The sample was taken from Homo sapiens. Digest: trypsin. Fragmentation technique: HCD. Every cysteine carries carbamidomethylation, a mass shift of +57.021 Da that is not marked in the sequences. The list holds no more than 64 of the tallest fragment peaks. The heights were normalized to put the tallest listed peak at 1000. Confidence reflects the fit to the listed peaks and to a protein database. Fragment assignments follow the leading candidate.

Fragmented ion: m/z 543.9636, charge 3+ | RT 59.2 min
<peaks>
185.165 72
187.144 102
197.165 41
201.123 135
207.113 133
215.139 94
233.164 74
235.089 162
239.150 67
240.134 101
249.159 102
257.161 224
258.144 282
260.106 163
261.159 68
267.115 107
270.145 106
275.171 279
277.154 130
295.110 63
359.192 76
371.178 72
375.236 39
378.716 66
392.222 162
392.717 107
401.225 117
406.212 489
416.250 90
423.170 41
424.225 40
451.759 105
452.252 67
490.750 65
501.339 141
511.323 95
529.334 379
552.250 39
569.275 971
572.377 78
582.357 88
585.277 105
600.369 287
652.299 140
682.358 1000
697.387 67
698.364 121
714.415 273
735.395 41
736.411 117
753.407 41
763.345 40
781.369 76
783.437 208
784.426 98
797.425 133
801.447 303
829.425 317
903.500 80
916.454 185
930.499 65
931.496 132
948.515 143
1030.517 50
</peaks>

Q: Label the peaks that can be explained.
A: 201.12 = int. IS; 233.16 = int. FL-28; 249.16 = int. LY-28; 257.16 = y(2)-18; 258.14 = y(2)-17; 260.11 = int. MQ; 261.16 = int. FL; 267.12 = int. YM-28; 275.17 = y(2); 277.15 = int. LY; 295.11 = int. YM; 359.19 = int. SSIA; 392.22 = b(8)-18^2; 392.72 = b(8)-17^2; 401.23 = b(8)^2; 406.21 = y(3); 416.25 = b(4); 423.17 = int. YMQ; 424.23 = int. FLY; 501.34 = a(5); 511.32 = b(5)-18; 529.33 = b(5); 552.25 = y(4)-17; 569.28 = y(4); 572.38 = a(6); 582.36 = b(6)-18; 600.37 = b(6); 682.36 = y(5); 697.39 = b(7)-17; 714.42 = b(7); 783.44 = b(8)-18; 784.43 = b(8)-17; 801.45 = b(8); 829.43 = y(6); 916.45 = y(7); 930.50 = b(9)-18; 931.50 = b(9)-17; 948.52 = b(9)

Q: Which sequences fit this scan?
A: KISSIANSFLYMQK
Probability: 99%
Not ruled out: none close

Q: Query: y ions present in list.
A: y2, y3, y4, y5, y6 and y7.

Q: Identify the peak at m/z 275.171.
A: The peak at m/z 275.171 comes from y(2), that is, the last 2 residues (QK), charge 1+.

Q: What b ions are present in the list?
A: b4, b5, b6, b7, b8 and b9.